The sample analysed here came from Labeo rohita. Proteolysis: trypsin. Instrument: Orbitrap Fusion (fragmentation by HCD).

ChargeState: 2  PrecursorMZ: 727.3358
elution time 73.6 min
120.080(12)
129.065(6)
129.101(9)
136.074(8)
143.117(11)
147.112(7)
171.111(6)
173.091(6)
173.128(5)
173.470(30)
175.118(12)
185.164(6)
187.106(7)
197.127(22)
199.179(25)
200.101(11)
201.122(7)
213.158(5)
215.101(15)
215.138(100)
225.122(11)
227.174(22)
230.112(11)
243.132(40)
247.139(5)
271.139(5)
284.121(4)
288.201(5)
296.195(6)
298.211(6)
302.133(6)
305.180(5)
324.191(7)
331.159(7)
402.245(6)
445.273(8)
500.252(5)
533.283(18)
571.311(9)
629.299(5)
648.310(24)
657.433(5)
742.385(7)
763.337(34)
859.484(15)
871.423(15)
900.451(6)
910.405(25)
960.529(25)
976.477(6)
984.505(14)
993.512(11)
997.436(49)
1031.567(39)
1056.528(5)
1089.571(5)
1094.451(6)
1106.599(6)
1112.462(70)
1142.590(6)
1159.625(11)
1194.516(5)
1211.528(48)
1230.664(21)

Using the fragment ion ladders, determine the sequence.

Precursor (2+) at m/z 727.3358: neutral mass 1452.657 Da.

y ladder as read from the C-terminus, with water plus a proton (19.018) as the base:
y1 175.118: +156.100 = R
y2 288.201: +113.083 = L/I
y3 402.245: +114.044 = N
y4 533.283: +131.038 = M
y5 648.310: +115.027 = D
y6 763.337: +115.027 = D
y7 910.405: +147.068 = F
y8 997.436: +87.031 = S
y9 1112.462: +115.026 = D
y10 1211.528: +99.066 = V
From the end of the y ladder to the whole peptide (MH+): 242.14 = maybe E + L/I, or K + N; order not shown

So far the sequence reads <242.14>VDSFDDMNLR, with masses in place of the unread parts. L stands for leucine or isoleucine, which have the same mass.

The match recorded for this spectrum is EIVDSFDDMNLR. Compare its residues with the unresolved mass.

- EI: calculated 242.127, observed 242.14
The peptide's calculated mass is 1452.655 Da.

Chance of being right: 99%
Fragment assignments: 215.138 a2, 1112.462 y9, 997.436 y8, 1211.528 y10, 243.132 b2, 763.337 y6, 910.405 y7, 648.310 y5, 533.283 y4, 215.101 int(VD), 175.118 y1, 120.080 immonium F, 225.122 b2-18, 187.106 int(VD-28), 324.191 b3-18, 402.245 y3, 1094.451 y9-18, 302.133 int(VDS), 185.164 int(IV-28), 213.158 int(IV), 288.201 y2, 284.121 int(VDS-18)